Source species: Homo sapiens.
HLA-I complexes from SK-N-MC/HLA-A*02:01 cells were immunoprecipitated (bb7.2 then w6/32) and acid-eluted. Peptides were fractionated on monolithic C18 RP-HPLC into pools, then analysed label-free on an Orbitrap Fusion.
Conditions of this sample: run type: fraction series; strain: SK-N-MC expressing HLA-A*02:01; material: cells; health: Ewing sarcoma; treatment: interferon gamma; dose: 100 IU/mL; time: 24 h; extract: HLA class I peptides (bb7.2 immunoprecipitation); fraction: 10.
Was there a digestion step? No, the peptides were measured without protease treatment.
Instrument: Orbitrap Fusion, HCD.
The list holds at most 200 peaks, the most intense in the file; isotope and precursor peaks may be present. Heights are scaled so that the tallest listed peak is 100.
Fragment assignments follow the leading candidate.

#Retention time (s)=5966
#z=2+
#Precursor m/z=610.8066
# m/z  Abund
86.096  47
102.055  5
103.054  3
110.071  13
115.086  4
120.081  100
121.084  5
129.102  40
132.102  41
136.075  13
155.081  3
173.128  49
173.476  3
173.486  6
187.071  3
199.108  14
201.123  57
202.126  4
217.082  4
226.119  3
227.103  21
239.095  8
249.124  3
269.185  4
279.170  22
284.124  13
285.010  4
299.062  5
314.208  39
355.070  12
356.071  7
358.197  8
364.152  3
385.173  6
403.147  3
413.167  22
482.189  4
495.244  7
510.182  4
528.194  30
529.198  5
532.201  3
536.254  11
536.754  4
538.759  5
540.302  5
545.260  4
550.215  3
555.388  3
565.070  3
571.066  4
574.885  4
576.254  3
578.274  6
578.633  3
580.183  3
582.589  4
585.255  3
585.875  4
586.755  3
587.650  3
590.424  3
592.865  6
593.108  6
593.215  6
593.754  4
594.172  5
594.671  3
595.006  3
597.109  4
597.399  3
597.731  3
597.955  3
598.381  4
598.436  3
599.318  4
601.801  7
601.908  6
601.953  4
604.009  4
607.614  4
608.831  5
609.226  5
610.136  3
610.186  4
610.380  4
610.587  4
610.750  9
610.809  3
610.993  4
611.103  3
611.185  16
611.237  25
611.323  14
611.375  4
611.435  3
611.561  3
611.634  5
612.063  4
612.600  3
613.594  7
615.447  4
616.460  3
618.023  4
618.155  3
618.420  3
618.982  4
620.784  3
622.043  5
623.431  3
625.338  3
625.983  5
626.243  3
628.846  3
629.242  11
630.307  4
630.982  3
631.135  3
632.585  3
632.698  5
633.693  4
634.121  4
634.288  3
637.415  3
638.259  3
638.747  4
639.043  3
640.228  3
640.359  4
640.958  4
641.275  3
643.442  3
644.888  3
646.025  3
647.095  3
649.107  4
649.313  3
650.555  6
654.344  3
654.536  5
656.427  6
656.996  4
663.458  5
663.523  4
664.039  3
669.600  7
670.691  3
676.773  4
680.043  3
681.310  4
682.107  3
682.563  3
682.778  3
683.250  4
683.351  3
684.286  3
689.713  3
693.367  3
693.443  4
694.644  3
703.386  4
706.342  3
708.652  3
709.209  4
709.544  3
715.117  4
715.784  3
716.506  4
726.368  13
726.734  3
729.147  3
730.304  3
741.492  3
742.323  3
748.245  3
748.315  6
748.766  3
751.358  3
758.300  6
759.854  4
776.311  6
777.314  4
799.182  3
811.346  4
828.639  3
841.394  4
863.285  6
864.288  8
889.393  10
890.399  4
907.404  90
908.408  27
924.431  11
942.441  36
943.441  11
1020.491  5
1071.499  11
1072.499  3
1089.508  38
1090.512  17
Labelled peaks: 132.102 -> y1 | 279.170 -> y2 | 495.244 -> y4 | 681.310 -> y6 | 907.404 -> y8 | 1020.491 -> y9 | 201.123 -> b2 | 314.208 -> b3 | 540.302 -> b5 | 726.368 -> b7 | 841.394 -> b8 | 942.441 -> b9 | 1089.508 -> b10 | 889.393 -> y8-H2O | 924.431 -> b9-H2O | 1071.499 -> b10-H2O | 173.128 -> a2 | 601.801 -> p-H2O++ | 610.809 -> p++ | 187.071 -> EG internal | 199.108 -> PE-CO internal | 217.082 -> DT internal | 227.103 -> PE internal | 249.124 -> TF internal | 284.124 -> PEG internal | 364.152 -> DTF internal | 403.147 -> GEDT internal | 413.167 -> PEGE internal | 528.194 -> PEGED internal | 629.242 -> PEGEDT internal | 86.096 -> L/I immonium | 102.055 -> E immonium | 120.081 -> F immonium | 121.084 -> F immonium M+1 | 202.126 -> b2 M+1 | 529.198 -> PEGED internal M+1 | 890.399 -> y8-H2O M+1 | 908.408 -> y8 M+1 | 943.441 -> b9 M+1 | 1072.499 -> b10-H2O M+1 | 1090.512 -> b10 M+1
Sequence: SLLPEGEDTFL
Chance of being right: 99%
Alternative assignments: none found
Chemical formula: C55H85N11O20
Precursor mass error: +1.2 ppm
Protein: General transcription factor 3C polypeptide 1 (GTF3C1, Q12789)
Species: Homo sapiens
Observed mass: 1219.599 Da